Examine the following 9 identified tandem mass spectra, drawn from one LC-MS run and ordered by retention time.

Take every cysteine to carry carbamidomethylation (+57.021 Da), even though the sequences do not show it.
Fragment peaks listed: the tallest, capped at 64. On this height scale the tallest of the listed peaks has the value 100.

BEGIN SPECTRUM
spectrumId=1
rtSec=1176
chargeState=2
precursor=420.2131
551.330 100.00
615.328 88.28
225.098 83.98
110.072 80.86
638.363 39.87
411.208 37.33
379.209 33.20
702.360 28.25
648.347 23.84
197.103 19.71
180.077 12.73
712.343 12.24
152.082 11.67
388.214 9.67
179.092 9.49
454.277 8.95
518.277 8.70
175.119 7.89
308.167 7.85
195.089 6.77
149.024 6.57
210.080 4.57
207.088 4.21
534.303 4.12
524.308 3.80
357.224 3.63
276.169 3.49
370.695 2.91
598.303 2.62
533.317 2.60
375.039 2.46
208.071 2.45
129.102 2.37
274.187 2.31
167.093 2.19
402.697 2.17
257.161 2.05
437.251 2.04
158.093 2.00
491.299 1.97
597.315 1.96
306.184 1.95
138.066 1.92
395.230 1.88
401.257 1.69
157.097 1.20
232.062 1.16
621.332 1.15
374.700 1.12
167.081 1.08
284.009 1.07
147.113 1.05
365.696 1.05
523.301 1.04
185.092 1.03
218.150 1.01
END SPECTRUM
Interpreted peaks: 175.12 y1+ +R, 274.19 y2+ +V, 518.28 y4+ +PM(+15.99), 615.33 y5+ +P, 308.17 y5++, 702.36 y6+ +S, 225.10 b2+ +HS, 158.09 y1-NH3+, 257.16 y2-NH3+, 357.22 y3-CH4SO+, 454.28 y4-CH4SO+, 551.33 y5-CH4SO+, 598.30 y5-NH3+, 276.17 y5-CH4SO++, 638.36 y6-CH4SO+, 207.09 b2-H2O+, 197.10 a2+, 388.21 precursor-CH4SO++, 411.21 precursor-H2O++, 157.10 int. SP-CO, 167.08 int. SP-H2O, 185.09 int. SP, 110.07 Imm-H
Match: HSPPM(+15.99)VR
Assignment confidence: almost certain, 99%
Alternative assignments: none found
Calculated mass: 838.4120 Da | Error: -0.4 ppm | Protein match: Phosphoribosyl pyrophosphate synthase-associated protein 2 (PRPSAP2, O60256) | Protein positions: 226-232 | Taxon: Homo sapiens

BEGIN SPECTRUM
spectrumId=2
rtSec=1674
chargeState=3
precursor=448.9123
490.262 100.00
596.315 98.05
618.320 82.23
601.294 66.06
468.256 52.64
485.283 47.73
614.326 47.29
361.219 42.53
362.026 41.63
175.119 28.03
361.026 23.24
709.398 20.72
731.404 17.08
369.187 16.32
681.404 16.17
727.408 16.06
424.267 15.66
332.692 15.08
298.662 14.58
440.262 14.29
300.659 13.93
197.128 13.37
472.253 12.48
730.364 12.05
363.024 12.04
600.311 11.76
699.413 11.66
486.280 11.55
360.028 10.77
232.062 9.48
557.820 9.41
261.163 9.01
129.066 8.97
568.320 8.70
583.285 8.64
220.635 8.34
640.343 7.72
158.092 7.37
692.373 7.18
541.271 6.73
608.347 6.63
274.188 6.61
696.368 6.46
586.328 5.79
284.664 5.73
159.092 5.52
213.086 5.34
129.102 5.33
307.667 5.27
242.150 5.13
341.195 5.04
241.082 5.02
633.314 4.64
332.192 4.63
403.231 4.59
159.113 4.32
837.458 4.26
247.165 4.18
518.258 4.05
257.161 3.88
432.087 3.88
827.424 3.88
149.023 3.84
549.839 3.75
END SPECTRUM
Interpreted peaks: 175.12 y1+ +R, 274.19 y2+ +V, 361.22 y3+ +S, 490.26 y4+ +E, 618.32 y5+ +Q, 731.40 y6+ +I, 557.82 y9++ +RVQ, 608.35 y10++ +T, 614.33 b5+, 307.67 b5++, 727.41 b6+ +I, 158.09 y1-NH3+, 257.16 y2-NH3+, 472.25 y4-H2O+, 600.31 y5-H2O+, 601.29 y5-NH3+, 300.66 y5-H2O++, 213.09 b2-H2O+, 369.19 b3-H2O+, 468.26 b4-H2O+, 596.32 b5-H2O+, 298.66 b5-H2O++, 709.40 b6-H2O+, 837.46 b7-H2O+, 586.33 a5+, 699.41 a6+, 242.15 int. QI, 485.28 int. TRVQ
Match: ETRVQIQESVR
Assignment confidence: almost certain, 99%
Alternative assignments: none found
Calculated mass: 1343.7157 Da | Error: -0.5 ppm | Protein match: Phosphoribosyl pyrophosphate synthase-associated protein 2 (PRPSAP2, O60256) | Protein positions: 58-68 | Taxon: Homo sapiens

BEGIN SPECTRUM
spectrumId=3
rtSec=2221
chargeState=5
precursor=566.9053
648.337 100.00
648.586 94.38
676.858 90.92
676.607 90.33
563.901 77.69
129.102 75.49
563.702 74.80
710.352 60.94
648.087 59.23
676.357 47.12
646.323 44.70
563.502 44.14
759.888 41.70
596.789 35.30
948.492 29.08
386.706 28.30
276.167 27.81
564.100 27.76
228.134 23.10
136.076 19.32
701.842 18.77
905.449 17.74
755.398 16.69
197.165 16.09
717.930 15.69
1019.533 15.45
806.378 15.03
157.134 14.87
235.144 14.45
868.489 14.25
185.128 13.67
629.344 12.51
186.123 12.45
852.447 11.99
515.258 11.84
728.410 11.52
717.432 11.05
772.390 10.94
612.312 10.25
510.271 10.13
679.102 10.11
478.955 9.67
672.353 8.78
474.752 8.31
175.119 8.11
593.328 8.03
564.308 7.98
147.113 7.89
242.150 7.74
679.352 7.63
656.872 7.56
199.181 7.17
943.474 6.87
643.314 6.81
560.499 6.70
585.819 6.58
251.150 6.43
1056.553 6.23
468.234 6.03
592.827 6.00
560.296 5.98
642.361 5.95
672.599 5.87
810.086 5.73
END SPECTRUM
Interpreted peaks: 175.12 y1+ +R, 276.17 y2+ +T, 386.71 y6++, 515.26 y8++ +QE, 596.79 y9++ +Y, 646.32 y10++ +V, 710.35 y11++ +Q, 759.89 y12++ +V, 852.45 y14++ +GK, 612.31 y15+++ +M, 592.83 b11++, 656.87 b12++ +K, 701.84 y11-NH3++, 563.50 precursor-NH3^5, 136.08 Imm-Y, 563.70 precursor-NH3^5 isotope, 563.90 precursor-NH3^5 2nd isotope, 564.10 precursor-NH3^5 3rd isotope, 593.33 b11++ isotope
Match: KIAERLGVEMGKVQVYQEPNRETR
Assignment confidence: highly likely, 90%
Alternative assignments: none found
Calculated mass: 2829.4919 Da | Error: -0.6 ppm | Protein match: Phosphoribosyl pyrophosphate synthase-associated protein 2 (PRPSAP2, O60256) | Protein positions: 37-60 | Taxon: Homo sapiens

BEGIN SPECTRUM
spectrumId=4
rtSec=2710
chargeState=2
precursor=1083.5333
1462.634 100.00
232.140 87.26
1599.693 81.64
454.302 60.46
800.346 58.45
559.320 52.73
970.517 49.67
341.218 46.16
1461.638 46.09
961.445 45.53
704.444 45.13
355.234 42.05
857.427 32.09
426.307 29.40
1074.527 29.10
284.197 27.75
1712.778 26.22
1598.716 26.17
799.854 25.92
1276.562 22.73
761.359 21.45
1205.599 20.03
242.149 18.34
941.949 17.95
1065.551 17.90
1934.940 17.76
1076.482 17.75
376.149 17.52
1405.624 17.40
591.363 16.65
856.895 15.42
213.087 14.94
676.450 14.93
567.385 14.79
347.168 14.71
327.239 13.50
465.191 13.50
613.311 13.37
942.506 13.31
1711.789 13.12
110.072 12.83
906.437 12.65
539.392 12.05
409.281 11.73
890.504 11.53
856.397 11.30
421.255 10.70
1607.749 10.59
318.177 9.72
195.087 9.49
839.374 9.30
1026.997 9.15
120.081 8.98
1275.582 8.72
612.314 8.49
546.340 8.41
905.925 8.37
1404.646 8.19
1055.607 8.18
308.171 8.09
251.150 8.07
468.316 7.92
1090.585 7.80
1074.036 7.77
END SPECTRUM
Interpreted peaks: 232.14 y2+ +GR, 347.17 y3+ +D, 559.32 y5+ +LV, 961.45 y9+, 1076.48 y10+ +D, 1276.56 y12+ +AQ(+0.98), 1405.62 y13+ +E, 1462.63 y14+ +G, 1599.69 y15+ +H, 800.35 y15++, 1712.78 y16+ +I, 856.90 y16++, 906.44 y17++ +V, 941.95 y18++ +A, 1027.00 y20++ +GI, 284.20 b3+ +LGI, 355.23 b4+ +A, 454.30 b5+ +V, 567.39 b6+ +I, 704.44 b7+ +H, 890.50 b9+ +GE, 1090.59 b11+ +AQ(+0.98), 1205.60 b12+ +D, 1607.75 b16+, 1934.94 b19+ +LVD, 327.24 a4+, 426.31 a5+, 539.39 a6+, 676.45 a7+, 1074.53 precursor-H2O++, 195.09 int. HG, 242.15 int. GIA, 251.15 int. IH, 308.17 int. IHG, 341.22 int. GIAV, 421.26 int. AVIH, 110.07 Imm-H
Match: LGIAVIHGEAQ(+0.98)DAESDLVDGR
Assignment confidence: almost certain, 99%
Alternative assignments: none found
Calculated mass: 2165.0600 Da | Error: -3.7 ppm | Protein match: Phosphoribosyl pyrophosphate synthase-associated protein 2 (PRPSAP2, O60256) | Protein positions: 205-225 | Taxon: Homo sapiens

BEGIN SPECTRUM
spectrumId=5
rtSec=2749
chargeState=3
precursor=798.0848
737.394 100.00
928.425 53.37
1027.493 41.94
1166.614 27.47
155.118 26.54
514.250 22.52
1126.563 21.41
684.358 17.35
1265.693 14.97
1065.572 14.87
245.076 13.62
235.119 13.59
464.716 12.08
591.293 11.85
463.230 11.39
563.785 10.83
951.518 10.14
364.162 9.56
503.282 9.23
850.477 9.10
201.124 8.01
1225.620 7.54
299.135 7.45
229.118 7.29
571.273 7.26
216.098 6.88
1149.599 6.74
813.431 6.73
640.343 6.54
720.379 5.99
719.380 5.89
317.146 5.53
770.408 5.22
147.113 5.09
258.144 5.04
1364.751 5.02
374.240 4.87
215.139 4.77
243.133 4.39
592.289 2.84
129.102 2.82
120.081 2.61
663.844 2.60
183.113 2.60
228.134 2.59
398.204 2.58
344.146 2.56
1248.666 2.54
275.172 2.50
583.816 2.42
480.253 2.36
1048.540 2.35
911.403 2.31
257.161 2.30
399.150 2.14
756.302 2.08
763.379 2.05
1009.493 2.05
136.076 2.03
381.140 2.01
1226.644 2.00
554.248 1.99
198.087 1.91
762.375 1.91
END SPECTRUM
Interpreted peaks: 147.11 y1+ +K, 275.17 y2+ +Q, 374.24 y3+ +V, 503.28 y4+ +E, 640.34 y5+ +H, 737.39 y6+ +P, 850.48 y7+ +I, 951.52 y8+ +T, 1065.57 y9+ +N, 1166.61 y10+ +T, 583.82 y10++, 1265.69 y11+ +V, 1364.75 y12+ +V, 129.10 y1-H2O+, 257.16 y2-H2O+, 258.14 y2-NH3+, 719.38 y6-H2O+, 1048.54 y9-NH3+, 1149.60 y10-NH3+, 1248.67 y11-NH3+, 554.25 b5-H2O+, 911.40 b8-H2O+, 299.14 int. TNT-H2O, 317.15 int. TNT, 344.15 int. DEV, 364.16 int. PHE, 463.23 int. PHEV, 591.29 int. PHEVQ
Match: (+42.01)-IEESAIDEVVVTNTIPHEVQK
Assignment confidence: highly likely, 90%
Alternative assignments: none found
Calculated mass: 2391.2169 Da | Error: +6.5 ppm | Protein match: Phosphoribosyl pyrophosphate synthase-associated protein 2 (PRPSAP2, O60256) | Protein positions: 310-330 | Taxon: Homo sapiens

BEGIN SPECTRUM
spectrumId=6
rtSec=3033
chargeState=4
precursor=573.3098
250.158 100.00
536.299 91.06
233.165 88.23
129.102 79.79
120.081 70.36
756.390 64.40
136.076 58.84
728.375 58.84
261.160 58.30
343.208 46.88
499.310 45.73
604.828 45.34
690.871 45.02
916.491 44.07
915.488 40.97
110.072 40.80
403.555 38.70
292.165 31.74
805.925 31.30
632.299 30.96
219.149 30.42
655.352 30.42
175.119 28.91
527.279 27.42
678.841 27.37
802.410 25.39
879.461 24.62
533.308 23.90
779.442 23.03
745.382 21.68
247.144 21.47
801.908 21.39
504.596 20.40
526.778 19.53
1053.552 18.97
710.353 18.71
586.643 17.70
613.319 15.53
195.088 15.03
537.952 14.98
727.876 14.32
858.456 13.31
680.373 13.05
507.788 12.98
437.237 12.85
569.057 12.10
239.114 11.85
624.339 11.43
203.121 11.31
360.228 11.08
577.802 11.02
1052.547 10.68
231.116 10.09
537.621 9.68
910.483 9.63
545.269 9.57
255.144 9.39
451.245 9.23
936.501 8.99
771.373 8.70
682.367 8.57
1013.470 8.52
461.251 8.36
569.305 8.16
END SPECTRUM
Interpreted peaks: 175.12 y1+ +R, 499.31 y4+ +APR, 250.16 y4++, 451.25 y8++, 507.79 y9++ +L, 536.30 y10++ +G, 604.83 y11++ +H, 403.56 y11+++, 655.35 y12++ +T, 437.24 y12+++, 690.87 y13++ +A, 756.39 y14++ +M, 504.60 y14+++, 805.93 y15++ +V, 537.62 y15+++, 879.46 y16++ +F, 586.64 y16+++, 624.34 y17+++ +I, 533.31 b5+, 680.37 b6+ +F, 779.44 b7+ +V, 910.48 b8+ +M, 771.37 y7-NH3+, 569.06 precursor-NH3++++, 195.09 int. HG, 203.12 int. VM-CO, 219.15 int. FV-CO, 231.12 int. VM, 233.17 int. IF-CO, 239.11 int. TH, 247.14 int. FV, 261.16 int. IF, 292.17 int. YK, 360.23 int. IFV, 110.07 Imm-H, 120.08 Imm-F, 136.08 Imm-Y, 537.95 y15+++ isotope, 569.31 precursor-NH3++++ isotope
Match: GAYKIFVMATHGLLSSDAPRR
Assignment confidence: almost certain, 99%
Alternative assignments: none found
Calculated mass: 2289.2052 Da | Error: +2.1 ppm | Protein match: Phosphoribosyl pyrophosphate synthase-associated protein 2 (PRPSAP2, O60256) | Protein positions: 289-309 | Taxon: Homo sapiens

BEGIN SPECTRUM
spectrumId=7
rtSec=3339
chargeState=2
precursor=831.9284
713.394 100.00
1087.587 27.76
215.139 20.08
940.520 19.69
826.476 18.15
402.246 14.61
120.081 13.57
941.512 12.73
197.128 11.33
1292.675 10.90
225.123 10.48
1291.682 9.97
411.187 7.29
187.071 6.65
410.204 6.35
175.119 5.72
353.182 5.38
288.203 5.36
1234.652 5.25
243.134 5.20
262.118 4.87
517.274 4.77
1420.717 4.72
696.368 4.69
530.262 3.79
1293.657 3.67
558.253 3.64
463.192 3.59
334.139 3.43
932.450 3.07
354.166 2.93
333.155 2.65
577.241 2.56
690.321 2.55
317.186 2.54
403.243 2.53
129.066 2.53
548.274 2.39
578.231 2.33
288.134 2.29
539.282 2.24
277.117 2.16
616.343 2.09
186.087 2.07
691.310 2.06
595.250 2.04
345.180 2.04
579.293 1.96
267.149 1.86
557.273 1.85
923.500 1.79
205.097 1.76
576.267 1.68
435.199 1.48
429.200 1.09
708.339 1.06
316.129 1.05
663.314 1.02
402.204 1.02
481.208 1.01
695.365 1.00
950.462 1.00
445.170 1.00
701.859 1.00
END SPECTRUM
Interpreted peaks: 175.12 y1+ +R, 288.20 y2+ +L, 402.25 y3+ +N, 517.27 y4+ +D, 616.34 y5+ +V, 713.39 y6+ +P, 826.48 y7+ +I, 940.52 y8+ +N, 1087.59 y9+ +F, 1234.65 y10+ +F, 1291.68 y11+ +G, 1420.72 y12+ +Q(+0.98), 243.13 b2+ +EI, 429.20 b4+ +Q(+0.98)G, 576.27 b5+ +F, 950.46 b8+ +FNI, 696.37 y6-NH3+, 923.50 y8-NH3+, 701.86 y12-H2O++, 225.12 b2-H2O+, 354.17 b3-H2O+, 411.19 b4-H2O+, 558.25 b5-H2O+, 932.45 b8-H2O+, 215.14 a2+, 548.27 a5+, 187.07 int. Q(+0.98)G, 197.13 int. PV, 205.10 int. GF, 262.12 int. FN, 334.14 int. Q(+0.98)GF, 481.21 int. Q(+0.98)GFF, 539.28 int. PVDNL, 120.08 Imm-F, 1292.68 y11+ isotope
Match: EIQ(+0.98)GFFNIPVDNLR
Assignment confidence: almost certain, 99%
Alternative assignments: none found
Calculated mass: 1661.8413 Da | Error: +0.6 ppm | Protein match: Phosphoribosyl pyrophosphate synthase-associated protein 2 (PRPSAP2, O60256) | Protein positions: 151-164 | Taxon: Homo sapiens

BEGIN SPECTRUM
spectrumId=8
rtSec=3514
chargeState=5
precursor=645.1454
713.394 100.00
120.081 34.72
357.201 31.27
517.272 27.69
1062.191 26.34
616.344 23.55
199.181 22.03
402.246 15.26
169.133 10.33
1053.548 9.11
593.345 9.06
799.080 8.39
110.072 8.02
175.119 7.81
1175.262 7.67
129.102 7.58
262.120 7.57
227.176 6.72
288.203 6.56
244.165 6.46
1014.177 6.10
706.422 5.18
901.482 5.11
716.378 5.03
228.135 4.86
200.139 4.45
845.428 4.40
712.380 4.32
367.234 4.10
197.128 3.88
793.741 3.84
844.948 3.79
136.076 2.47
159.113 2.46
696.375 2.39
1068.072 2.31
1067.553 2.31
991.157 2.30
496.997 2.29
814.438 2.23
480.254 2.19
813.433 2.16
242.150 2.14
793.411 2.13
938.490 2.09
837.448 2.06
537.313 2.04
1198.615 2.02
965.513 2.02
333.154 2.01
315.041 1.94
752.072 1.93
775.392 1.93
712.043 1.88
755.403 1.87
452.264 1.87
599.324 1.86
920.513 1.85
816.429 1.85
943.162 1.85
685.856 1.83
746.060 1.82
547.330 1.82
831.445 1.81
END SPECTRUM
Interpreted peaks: 175.12 y1+ +R, 288.20 y2+ +L, 402.25 y3+ +N, 517.27 y4+ +D, 616.34 y5+ +V, 713.39 y6+ +P, 357.20 y6++, 831.45 y14++, 242.15 b3+ +AGL, 480.25 b5+ +TH, 593.35 b6+ +L, 706.42 b7+ +I, 1053.55 b10+ +TMD, 716.38 b13++ +LHQ, 844.95 b15++ +KE, 901.48 b16++ +I, 965.51 b17++ +Q, 1067.55 b19++ +GF, 712.04 b19+++, 799.08 b21+++ +FN, 599.32 y5-NH3+, 696.38 y6-NH3+, 1198.62 y20-H2O++, 920.51 b9-H2O+, 452.26 a5+, 169.13 int. PV-CO, 197.13 int. PV, 199.18 int. LI-CO, 200.14 int. NI-CO, 227.18 int. LI, 228.14 int. NI, 262.12 int. FN, 333.15 int. QGF, 110.07 Imm-H, 120.08 Imm-F, 712.38 b19+++ isotope
Match: AGLTHLITMDLHQKEIQGFFNIPVDNLR at M+1
Assignment confidence: highly likely, 90%
Alternative assignments: none found
Calculated mass: 3219.6863 Da | Protein match: Phosphoribosyl pyrophosphate synthase-associated protein 2 (PRPSAP2, O60256) | Protein positions: 137-164 | Taxon: Homo sapiens

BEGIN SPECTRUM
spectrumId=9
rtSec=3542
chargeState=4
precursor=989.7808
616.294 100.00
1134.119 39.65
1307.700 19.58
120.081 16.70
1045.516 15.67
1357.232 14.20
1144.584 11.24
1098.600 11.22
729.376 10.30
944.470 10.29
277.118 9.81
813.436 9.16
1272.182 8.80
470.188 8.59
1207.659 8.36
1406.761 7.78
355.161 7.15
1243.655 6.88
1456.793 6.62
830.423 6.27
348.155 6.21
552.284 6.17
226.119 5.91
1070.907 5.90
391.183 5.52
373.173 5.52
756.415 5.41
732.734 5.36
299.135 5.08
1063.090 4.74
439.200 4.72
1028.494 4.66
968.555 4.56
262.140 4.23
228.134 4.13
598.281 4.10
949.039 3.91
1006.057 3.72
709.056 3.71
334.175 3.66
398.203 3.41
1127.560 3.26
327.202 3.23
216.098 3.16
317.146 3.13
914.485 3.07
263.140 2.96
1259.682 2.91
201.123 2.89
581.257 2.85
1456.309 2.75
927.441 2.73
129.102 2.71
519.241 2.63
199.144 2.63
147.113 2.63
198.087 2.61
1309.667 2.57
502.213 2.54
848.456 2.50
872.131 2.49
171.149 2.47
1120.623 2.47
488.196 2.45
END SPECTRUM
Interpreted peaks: 147.11 y1+ +K, 262.14 y2+ +D, 391.18 y3+ +E, 519.24 y4+ +Q, 616.29 y5+ +P, 729.38 y6+ +I, 830.42 y7+ +T, 944.47 y8+ +N, 1045.52 y9+ +T, 1144.58 y10+ +V, 1243.66 y11+ +V, 263.14 b2+ +VY, 334.18 b3+ +A, 968.56 b9+, 1259.68 b12+ +FSG, 949.04 b18++, 1006.06 b19++ +N, 1063.09 b20++ +N, 709.06 b20+++, 1098.60 b21++ +A, 732.73 b21+++, 1134.12 b22++ +A, 756.42 b22+++, 1207.66 b23++ +F, 1272.18 b24++ +E, 848.46 b24+++, 1307.70 b25++ +A, 872.13 b25+++, 1357.23 b26++ +V, 1406.76 b27++ +V, 129.10 y1-H2O+, 373.17 y3-H2O+, 502.21 y4-NH3+, 598.28 y5-H2O+, 927.44 y8-NH3+, 1028.49 y9-NH3+, 1127.56 y10-NH3+, 171.15 int. VV-CO, 198.09 int. TN-H2O, 199.14 int. VV, 201.12 int. IS, 216.10 int. TN, 226.12 int. PQ, 228.13 int. IN, 277.12 int. FE, 299.14 int. TNT-H2O, 317.15 int. TNT, 348.16 int. AFE, 355.16 int. PQE, 470.19 int. PQED, 120.08 Imm-F
Match: VYAILTHGIFSGPAISRINNAAFEAVVVTNTIPQEDK
Assignment confidence: almost certain, 99%
Alternative assignments: none found
Calculated mass: 3955.0844 Da | Error: +2.5 ppm | Protein match: Ribose-phosphate pyrophosphokinase 2 (PRPS2, P11908) | Protein positions: 244-280 | Taxon: Homo sapiens

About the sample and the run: Biological source: Homo sapiens. The digest was prepared with trypsin. Precursors were fragmented using HCD.